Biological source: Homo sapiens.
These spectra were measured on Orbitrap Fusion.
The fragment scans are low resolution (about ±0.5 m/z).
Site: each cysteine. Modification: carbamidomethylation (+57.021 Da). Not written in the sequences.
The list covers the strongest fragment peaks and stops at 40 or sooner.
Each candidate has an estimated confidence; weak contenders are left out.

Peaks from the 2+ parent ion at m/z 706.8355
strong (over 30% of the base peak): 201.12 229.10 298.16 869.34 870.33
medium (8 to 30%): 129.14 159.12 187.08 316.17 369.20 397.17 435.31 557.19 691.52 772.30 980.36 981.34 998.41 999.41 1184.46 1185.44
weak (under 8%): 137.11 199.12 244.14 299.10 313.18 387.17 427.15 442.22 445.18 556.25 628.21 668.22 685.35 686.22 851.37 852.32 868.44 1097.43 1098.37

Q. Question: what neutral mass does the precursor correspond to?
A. The neutral mass is 1411.656 Da, from (m/z − 1.00728) × 2.

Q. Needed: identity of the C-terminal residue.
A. Lysine (K).

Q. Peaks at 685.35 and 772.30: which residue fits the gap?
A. The two peaks differ by 86.95; this matches serine (S), residue mass 87.03.

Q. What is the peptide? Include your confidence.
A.
1. VESVEPSENEASK(+8) 99%

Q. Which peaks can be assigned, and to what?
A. {"869.34": "y8", "229.10": "b2", "870.33": "y8 iso1", "201.12": "a2", "298.16": "b3-H2O", "998.41": "y9", "316.17": "b3", "1184.46": "y11", "1185.44": "y11 iso1", "980.36": "y9-H2O", "999.41": "y9 iso1", "435.31": "y8^2", "397.17": "b4-H2O", "981.34": "y9-H2O iso1", "772.30": "y7", "685.35": "y6", "556.25": "y5", "1097.43": "y10", "852.32": "y8-NH3", "313.18": "y3", "387.17": "a4", "851.37": "y8-H2O", "137.11": "y1-H2O", "668.22": "y6-NH3", "442.22": "y4", "1098.37": "y10 iso1"}

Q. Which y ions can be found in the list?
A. y3, y4, y5, y6, y7, y8, y9, y10 and y11.

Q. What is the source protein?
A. Pinin (PNN, Q9H307), residues 411 to 423.

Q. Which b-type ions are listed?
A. b2 and b3.